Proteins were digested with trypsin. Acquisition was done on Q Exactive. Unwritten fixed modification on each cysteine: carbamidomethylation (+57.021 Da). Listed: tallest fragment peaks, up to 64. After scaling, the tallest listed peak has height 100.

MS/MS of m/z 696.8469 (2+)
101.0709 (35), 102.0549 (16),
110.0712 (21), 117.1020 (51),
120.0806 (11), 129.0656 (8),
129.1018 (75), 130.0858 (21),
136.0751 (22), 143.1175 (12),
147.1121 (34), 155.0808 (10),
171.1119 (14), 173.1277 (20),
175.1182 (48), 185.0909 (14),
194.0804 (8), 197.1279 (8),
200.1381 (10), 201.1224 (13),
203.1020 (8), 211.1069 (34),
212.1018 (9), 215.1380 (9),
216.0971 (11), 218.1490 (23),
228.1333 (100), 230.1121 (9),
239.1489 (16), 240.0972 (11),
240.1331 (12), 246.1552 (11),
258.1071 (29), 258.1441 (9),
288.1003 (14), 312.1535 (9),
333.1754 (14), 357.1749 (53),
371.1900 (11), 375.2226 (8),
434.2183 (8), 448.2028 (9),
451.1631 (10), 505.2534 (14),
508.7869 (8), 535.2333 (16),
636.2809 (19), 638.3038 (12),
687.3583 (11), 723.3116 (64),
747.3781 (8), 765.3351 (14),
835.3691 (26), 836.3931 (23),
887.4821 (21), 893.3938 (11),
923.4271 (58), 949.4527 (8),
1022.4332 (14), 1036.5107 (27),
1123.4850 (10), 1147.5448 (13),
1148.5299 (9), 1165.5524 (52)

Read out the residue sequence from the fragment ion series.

The neutral mass of the precursor (m/z 696.8469, 2+) is 1391.679 Da.

The y series is read from the C-terminus and starts from water plus a proton (19.018):
y1 147.1121: +128.0943 = K
y2 218.1490: +71.0369 = A
y3 333.1754: +115.0264 = D
y4 448.2028: +115.0274 = D
y5 535.2333: +87.0305 = S
y6 636.2809: +101.0476 = T
y7 723.3116: +87.0307 = S
y8 836.3931: +113.0815 = L/I
y9 923.4271: +87.0340 = S
y10 1036.5107: +113.0836 = L/I
y11 1165.5524: +129.0417 = E
From the last y ion to the intact peptide (MH+): 227.13 = maybe A + R, or L/I + N, or Q + V; order not shown

The b series goes from the N-terminus, and its starting value is a proton (1.007):
b2 228.1333: +227.1260 = maybe A + R, or L/I + N, or Q + V; order not shown
b3 357.1749: +129.0416 = E

These steps get as far as [227.1260 Da]ELSLSTSDDAK, leaving the gaps open. Mass does not tell L from I, so L stands for either.

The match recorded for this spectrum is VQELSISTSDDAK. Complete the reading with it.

Gap 227.1260 -> VQ (227.127)
Whole peptide: calculated 1391.678 Da, measured 1391.679.

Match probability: 99%
Fragment matches: 101.0709 [immonium Q], 102.0549 [immonium E], 129.1018 [y1-H2O], 130.0858 [y1-NH3], 147.1121 [y1], 200.1381 [a2], 201.1224 [y2-NH3], 211.1069 [b2-NH3], 218.1490 [y2], 228.1333 [b2], 230.1121 [int(QE-CO)], 240.0972 [int(QE-H2O)], 258.1071 [int(QE)], 333.1754 [y3], 357.1749 [b3], 371.1900 [int(QEL)], 448.2028 [y4], 535.2333 [y5], 636.2809 [y6], 638.3038 [y12-H2O 2+], 723.3116 [y7], 836.3931 [y8], 923.4271 [y9], 1036.5107 [y10], 1147.5448 [y11-H2O], 1148.5299 [y11-NH3], 1165.5524 [y11]
Probably co-isolated: GLTTEQCEAMVR (2+), giving 171.1119 [b2], 175.1182 [y1], 765.3351 [y6], 893.3938 [y7], 1022.4332 [y8], 1123.4850 [y9]